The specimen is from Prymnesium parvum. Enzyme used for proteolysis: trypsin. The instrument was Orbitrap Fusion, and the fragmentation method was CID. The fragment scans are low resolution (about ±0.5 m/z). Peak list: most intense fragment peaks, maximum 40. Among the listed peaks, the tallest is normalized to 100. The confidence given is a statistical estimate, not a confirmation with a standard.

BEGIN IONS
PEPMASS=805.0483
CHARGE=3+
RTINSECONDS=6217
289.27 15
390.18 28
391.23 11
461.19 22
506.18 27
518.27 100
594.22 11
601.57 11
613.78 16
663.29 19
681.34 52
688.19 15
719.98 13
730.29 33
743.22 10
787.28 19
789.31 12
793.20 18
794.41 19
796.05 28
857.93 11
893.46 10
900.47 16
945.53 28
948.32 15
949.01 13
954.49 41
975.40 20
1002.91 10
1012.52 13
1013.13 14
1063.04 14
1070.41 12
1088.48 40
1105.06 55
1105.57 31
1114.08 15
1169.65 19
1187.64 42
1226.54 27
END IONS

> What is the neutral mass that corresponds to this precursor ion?
The neutral mass is 2412.123 Da, from (m/z − 1.00728) × 3.

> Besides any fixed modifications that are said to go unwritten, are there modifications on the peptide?
Yes, report carbamidomethylation on C16.

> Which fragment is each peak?
y3 +GGR (289.27), y4 +T (390.18), y5 +A (461.19), y6 +G (518.27), y7 +Y (681.34), y8 +L (794.41), y9 +C[Carbamidomethyl] (954.49), y12 +GNT (1226.54), y14++ +IV (719.98), y22++ (1114.08), b5 (506.18), b8 +PAD (789.31), b10 +SV (975.40), b11 +I (1088.48), b12 +V (1187.64), b12++ (594.22), b15++ +GNT (730.29), b18++ +C[Carbamidomethyl]LY (948.32), b21++ +GAT (1063.04), y19-H2O++ (945.53), y22-H2O++ (1105.06), b17-H2O++ (857.93), y12++ or b13-H2O++ (613.78), y13++ or y7-H2O (663.29), y11 or b12-H2O (1169.65)

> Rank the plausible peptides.
1. SVGFDPADSVIVGNTC[Carbamidomethyl]LYGATGGR (secure, 99%)

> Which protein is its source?
glutamate synthase (ferredoxin) (AB1Y20_015122, A0AB34JWX6), residues 1418 to 1441.